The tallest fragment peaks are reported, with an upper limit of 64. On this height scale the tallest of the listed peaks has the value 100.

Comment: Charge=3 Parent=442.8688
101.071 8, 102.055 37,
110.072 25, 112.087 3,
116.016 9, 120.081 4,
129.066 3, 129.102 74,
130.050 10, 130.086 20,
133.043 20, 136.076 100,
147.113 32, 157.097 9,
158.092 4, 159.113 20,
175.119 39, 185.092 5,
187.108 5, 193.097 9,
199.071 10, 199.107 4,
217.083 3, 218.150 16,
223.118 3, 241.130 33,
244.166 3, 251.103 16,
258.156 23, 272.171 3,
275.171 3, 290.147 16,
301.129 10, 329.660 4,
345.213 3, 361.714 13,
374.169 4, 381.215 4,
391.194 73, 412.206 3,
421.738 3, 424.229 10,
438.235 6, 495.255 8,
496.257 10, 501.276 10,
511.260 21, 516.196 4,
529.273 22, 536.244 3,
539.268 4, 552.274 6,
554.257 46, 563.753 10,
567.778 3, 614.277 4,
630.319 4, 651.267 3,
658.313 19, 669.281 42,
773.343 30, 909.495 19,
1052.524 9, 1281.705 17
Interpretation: TRPSSEDYTDR
Certainty: confident, 99%
Other contenders: nothing close
Modified residues: none
Formula: C53H83N17O23
Share of listed intensity explained: 58%
Bonds covered: 7 of 10
Protein: Tight junction protein ZO-1 (NEMVEDRAFT_v1g242549, A7S398)
Protein positions: 553-563
Observed mass: 1325.585 Da
Residues the ladder does not order: T1-R2, P3-S5
Labelled peaks:
  102.055 immonium E
  112.087 immonium R-NH3
  136.076 immonium Y
  157.097 int PS-CO
  158.092 y1-NH3
  175.119 y1
  185.092 int PS
  199.071 int SE-H2O
  217.083 int SE
  241.130 b2-NH3
  258.156 b2
  290.147 y2
  329.660 b6^2
  374.169 y3-NH3
  391.194 y3
  424.229 b4-H2O
  501.276 a5
  511.260 b5-H2O
  516.196 int PSSED
  529.273 b5
  536.244 y4-H2O
  554.257 y4
  630.319 a6
  651.267 y5-H2O
  658.313 b6
  669.281 y5
  773.343 b7

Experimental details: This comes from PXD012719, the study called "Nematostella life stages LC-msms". Sample organism: Nematostella vectensis. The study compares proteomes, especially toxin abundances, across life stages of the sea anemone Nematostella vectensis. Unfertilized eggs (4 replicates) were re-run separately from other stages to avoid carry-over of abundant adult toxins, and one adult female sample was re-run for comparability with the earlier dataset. Digestion enzyme: trypsin. The instrument in this experiment was Q Exactive. Charge deconvolution was applied to those fragments whose charge was readable.